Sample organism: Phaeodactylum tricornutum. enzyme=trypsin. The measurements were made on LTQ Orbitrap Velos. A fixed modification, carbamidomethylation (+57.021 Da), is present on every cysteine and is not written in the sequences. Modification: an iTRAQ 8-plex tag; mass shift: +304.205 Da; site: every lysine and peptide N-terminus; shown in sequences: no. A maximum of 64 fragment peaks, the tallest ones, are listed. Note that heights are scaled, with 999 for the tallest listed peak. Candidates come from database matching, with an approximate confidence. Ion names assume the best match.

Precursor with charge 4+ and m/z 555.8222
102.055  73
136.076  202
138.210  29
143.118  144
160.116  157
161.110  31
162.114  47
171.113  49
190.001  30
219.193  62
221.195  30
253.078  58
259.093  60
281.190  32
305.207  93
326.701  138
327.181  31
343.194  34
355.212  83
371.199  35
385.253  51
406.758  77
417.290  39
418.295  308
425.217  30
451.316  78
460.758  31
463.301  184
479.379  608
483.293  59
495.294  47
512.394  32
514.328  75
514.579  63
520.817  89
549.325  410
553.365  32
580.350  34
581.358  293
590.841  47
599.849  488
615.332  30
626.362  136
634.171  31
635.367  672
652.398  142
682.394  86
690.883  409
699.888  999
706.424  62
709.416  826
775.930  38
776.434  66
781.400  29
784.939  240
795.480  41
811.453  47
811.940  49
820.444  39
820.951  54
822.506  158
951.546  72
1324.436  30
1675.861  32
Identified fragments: 385.253 is y3 +PIR, 406.758 is y7++, 463.301 is y8++ +L, 520.817 is y9++ +D, 549.325 is y10++ +G, 599.849 is y11++ +T, 635.367 is y12++ +A, 699.888 is y13++ +E, 784.939 is y15++ +GI, 418.295 is b1 +L, 581.358 is b2 +Y, 652.398 is b3 +A, 709.416 is b4 +G, 822.506 is b5 +I, 951.546 is b6 +E, 682.394 is y6-NH3, 795.480 is y7-NH3, 590.841 is y11-H2O++, 626.362 is y12-H2O++, 690.883 is y13-H2O++, 775.930 is y15-H2O++, 776.434 is y15-NH3++, 811.453 is y16-H2O++, 811.940 is y16-NH3++, 553.365 is a2, 143.118 is internal-GI-CO, 171.113 is internal-GI, 102.055 is E immonium, 136.076 is Y immonium
Call: LYAGIEATGDLITGRPIR - very high
Elemental formula: C92[13C]7H166N27[15N]O29
Precursor mass error: +0.7 ppm
Matched intensity: 73%
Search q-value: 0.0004
Protein: Tyrosinase copper-binding domain-containing protein (PTTT1_LOCUS30588, A0A8J9S7Y1)
Organism: Phaeodactylum tricornutum
Precursor neutral mass: 2219.260 Da